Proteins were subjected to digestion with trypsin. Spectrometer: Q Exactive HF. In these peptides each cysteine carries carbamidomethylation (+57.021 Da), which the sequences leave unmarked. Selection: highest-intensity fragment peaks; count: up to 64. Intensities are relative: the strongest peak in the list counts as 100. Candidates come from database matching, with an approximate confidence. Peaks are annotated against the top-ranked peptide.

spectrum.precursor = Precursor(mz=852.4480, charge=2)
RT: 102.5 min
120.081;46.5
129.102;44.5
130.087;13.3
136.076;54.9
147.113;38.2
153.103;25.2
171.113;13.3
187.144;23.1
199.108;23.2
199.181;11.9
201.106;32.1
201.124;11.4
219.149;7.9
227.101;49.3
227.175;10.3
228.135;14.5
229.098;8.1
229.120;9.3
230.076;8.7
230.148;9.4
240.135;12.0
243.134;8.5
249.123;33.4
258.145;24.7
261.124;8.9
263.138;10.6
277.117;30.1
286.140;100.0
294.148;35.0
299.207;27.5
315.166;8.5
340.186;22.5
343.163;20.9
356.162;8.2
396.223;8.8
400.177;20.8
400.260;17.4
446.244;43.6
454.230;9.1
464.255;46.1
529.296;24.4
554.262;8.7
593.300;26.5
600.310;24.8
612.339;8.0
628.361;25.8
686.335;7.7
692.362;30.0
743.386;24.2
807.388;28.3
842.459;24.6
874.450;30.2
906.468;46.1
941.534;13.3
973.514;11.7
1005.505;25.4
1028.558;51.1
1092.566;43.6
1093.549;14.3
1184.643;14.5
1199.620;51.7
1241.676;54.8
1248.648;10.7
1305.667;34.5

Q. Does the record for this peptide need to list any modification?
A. Yes, oxidation on M16.

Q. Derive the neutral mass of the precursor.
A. 1702.881 Da, found by subtracting 1.00728 from the m/z and multiplying the difference by 2.

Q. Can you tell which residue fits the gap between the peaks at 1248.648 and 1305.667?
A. The residue matching the gap of 57.019 is glycine (G), residue mass 57.021.

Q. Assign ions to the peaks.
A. 147.113 y1; 294.148 y2; 464.255 y4; 593.300 y5; 692.362 y6; 807.388 y7; 906.468 y8; 1005.505 y9; 1092.566 y10; 1248.648 y12; 1305.667 y13; 286.140 b3; 612.339 b7; 129.102 y1-H2O; 130.087 y1-NH3; 230.148 y2-CH4SO; 277.117 y2-NH3; 400.260 y4-CH4SO; 446.244 y4-H2O; 529.296 y5-CH4SO; 628.361 y6-CH4SO; 743.386 y7-CH4SO; 842.459 y8-CH4SO; 941.534 y9-CH4SO; 1028.558 y10-CH4SO; 1184.643 y12-CH4SO; 1241.676 y13-CH4SO; 258.145 a3; 228.135 internal LGG

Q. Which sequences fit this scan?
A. GDILGGVSVVDVEGLM[+15.9949]K (prob. 0.99)

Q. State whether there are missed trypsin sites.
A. No missed sites.

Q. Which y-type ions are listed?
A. y1, y2, y4, y5, y6, y7, y8, y9, y10, y12 and y13.